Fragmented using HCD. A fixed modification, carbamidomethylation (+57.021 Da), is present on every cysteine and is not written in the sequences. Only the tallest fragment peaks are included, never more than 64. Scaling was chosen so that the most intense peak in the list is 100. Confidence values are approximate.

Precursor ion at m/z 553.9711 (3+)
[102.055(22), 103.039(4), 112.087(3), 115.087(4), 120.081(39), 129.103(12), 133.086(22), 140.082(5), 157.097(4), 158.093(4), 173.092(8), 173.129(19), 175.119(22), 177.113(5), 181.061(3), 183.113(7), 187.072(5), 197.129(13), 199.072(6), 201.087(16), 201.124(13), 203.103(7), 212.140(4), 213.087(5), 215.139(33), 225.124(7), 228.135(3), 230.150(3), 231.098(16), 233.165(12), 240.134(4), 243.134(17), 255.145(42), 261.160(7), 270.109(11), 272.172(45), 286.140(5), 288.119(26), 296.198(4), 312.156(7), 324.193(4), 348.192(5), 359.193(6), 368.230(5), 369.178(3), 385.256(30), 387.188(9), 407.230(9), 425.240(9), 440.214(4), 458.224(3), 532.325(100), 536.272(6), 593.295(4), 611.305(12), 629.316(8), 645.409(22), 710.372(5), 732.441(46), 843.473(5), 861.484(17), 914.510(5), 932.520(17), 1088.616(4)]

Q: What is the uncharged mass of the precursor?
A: It is 1658.891 Da, since (m/z − 1.00728) × 3 gives that value.

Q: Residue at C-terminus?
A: That is arginine (R).

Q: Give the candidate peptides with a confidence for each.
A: ELVTEGVAESLFLPR
Chance of being right: 0.99

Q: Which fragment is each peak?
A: 175.119 y1, 272.172 y2, 385.256 y3, 532.325 y4, 645.409 y5, 732.441 y6, 861.484 y7, 932.520 y8, 1088.616 y10, 243.134 b2, 629.316 b6, 158.093 y1-NH3, 255.145 y2-NH3, 368.230 y3-NH3, 843.473 y7-H2O, 914.510 y8-H2O, 225.124 b2-H2O, 324.193 b3-H2O, 425.240 b4-H2O, 611.305 b6-H2O, 710.372 b7-H2O, 102.055 a1, 215.139 a2, 129.103 int(GV-CO), 157.097 int(GV), 173.092 int(AE-CO), 173.129 int(VT-CO), 183.113 int(VT-H2O), 187.072 int(EG), 201.087 int(AE), 201.124 int(VT), 203.103 int(TE-CO), 213.087 int(TE-H2O), 228.135 int(GVA), 231.098 int(TE), 233.165 int(LF-CO), 261.160 int(LF), 270.109 int(TEG-H2O), 286.140 int(EGV), 288.119 int(TEG), 348.192 int(SLF), 387.188 int(VTEG), 112.087 imm. R-NH3, 120.081 imm. F